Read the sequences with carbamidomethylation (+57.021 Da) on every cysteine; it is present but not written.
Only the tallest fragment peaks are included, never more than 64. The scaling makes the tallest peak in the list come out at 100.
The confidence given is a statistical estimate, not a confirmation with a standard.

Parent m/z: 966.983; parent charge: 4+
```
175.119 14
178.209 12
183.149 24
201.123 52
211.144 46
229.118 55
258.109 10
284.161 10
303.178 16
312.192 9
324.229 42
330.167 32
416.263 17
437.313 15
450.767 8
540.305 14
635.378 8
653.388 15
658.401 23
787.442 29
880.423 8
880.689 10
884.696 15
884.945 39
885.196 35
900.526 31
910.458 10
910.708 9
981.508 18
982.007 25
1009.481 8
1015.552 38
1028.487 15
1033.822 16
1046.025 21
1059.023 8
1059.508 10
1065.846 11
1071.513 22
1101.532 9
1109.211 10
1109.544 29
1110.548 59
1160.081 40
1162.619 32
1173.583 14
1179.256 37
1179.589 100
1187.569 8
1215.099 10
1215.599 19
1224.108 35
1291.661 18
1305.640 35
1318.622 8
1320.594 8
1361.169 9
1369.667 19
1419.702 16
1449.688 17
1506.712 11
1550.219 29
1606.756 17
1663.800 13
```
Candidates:
1. DLTPLILSNCQYQVEEGRETVQEFDLEK(+114.04)IQR	confident, 99%
PTMs: a diglycine remnant of ubiquitin on K28; Elemental formula: C166H266N46O58S; Monoisotopic mass: 3863.9000 Da; Matched intensity: 88%; Source protein: E3 ubiquitin-protein ligase RNF213 (RNF213, Q63HN8); Order not fixed by the main ion series: D1-L2, P4-L5, G17-R18, E19-Q22
Fragment assignments: 175.119: y1 | 183.149: internal PL-CO | 201.123: a2 | 211.144: internal PL | 229.118: b2 | 258.109: internal QE | 303.178: y2 | 312.192: internal LTP | 324.229: internal PLI | 330.167: b3 | 416.263: y3 | 437.313: internal PLIL | 450.767: y6++ | 540.305: b5 | 635.378: b6-H2O | 653.388: b6 | 658.401: y4 | 787.442: y5 | 884.696: y28++++ | 884.945: y28++++ M+1 | 885.196: y28++++ M+2 | 900.526: y6 | 981.508: y15++ | 982.007: y15++ M+1 | 1015.552: y7 | 1033.822: y24+++ | 1046.025: y16++ | 1059.023: b18++ | 1071.513: y25+++ | 1101.532: y17-H2O++ | 1109.211: y26+++ | 1109.544: y26+++ M+1 | 1110.548: y17++ | 1160.081: y18++ | 1162.619: y8 | 1179.256: y28+++ | 1179.589: y28+++ M+1 | 1215.099: b21-NH3++ | 1215.599: y19-NH3++ | 1224.108: y19++ | 1291.661: y9 | 1305.640: y20++ | 1361.169: y21-NH3++ | 1369.667: y21++ | 1449.688: y22++ | 1506.712: y23++ | 1550.219: y24++ | 1606.756: y25++

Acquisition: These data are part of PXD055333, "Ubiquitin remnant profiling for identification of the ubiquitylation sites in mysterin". Organism of origin: Homo sapiens. Recorded for this sample: strain: HEK293T; material: cells; genotype: mysterin wild type overexpression; extract: K-ε-GG ubiquitin remnant peptide enrichment. The protein sample was treated with trypsin for digestion. Instrument: Orbitrap Fusion Lumos, HCD.